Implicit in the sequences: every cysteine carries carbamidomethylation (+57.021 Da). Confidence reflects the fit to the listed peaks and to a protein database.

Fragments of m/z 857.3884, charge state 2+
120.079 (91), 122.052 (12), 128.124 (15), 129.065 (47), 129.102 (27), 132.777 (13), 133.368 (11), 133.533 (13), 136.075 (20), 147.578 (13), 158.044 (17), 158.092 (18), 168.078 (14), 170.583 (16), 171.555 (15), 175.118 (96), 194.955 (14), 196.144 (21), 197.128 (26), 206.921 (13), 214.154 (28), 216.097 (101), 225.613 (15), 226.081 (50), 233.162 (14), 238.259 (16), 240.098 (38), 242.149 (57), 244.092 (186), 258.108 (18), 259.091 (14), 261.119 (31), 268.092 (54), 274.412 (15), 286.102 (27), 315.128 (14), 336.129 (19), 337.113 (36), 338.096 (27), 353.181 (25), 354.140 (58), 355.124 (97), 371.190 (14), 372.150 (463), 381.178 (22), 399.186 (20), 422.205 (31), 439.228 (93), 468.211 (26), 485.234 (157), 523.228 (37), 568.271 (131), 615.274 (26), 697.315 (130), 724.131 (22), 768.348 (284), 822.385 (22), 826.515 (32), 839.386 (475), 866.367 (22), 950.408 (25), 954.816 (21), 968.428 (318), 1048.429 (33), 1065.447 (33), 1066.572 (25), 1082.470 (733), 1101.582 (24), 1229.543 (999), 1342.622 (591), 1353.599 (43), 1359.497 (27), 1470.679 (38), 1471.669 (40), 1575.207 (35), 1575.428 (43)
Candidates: {"NEQLFNEAAEEYTR": "99%"}
Calculated mass: 1712.7642 Da
Error: -1.1 ppm
Matched intensity: 84%
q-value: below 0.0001
Precursor neutral mass: 1712.762 Da
Fragment assignments: 175.12 [y1 +R] | 439.23 [y3 +YT] | 568.27 [y4 +E] | 697.32 [y5 +E] | 768.35 [y6 +A] | 839.39 [y7 +A] | 968.43 [y8 +E] | 1082.47 [y9 +N] | 1229.54 [y10 +F] | 615.27 [y10^2] | 1342.62 [y11 +L] | 1470.68 [y12 +Q] | 244.09 [b2 +NE] | 372.15 [b3 +Q] | 485.23 [b4 +L] | 158.09 [y1-NH3] | 422.21 [y3-NH3] | 1065.45 [y9-NH3] | 226.08 [b2-H2O] | 354.14 [b3-H2O] | 355.12 [b3-NH3] | 468.21 [b4-NH3] | 216.10 [a2] | 214.15 [int QL-CO] | 240.10 [int EQ-H2O] | 242.15 [int QL] | 258.11 [int EQ] | 259.09 [int EE] | 315.13 [int NEA] | 353.18 [int EQL-H2O] | 371.19 [int EQL] | 120.08 [imm. F] | 136.08 [imm. Y]

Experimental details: Taxon: Schistosoma mansoni. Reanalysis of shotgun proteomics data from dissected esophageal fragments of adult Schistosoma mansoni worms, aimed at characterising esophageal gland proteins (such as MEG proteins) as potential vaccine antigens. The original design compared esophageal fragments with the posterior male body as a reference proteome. Sample details: material: esophageal fragment of adult worm; time: adult, 45 days after mouse infection. Digestion of the proteins employed trypsin. Instrument for these spectra: Q Exactive HF.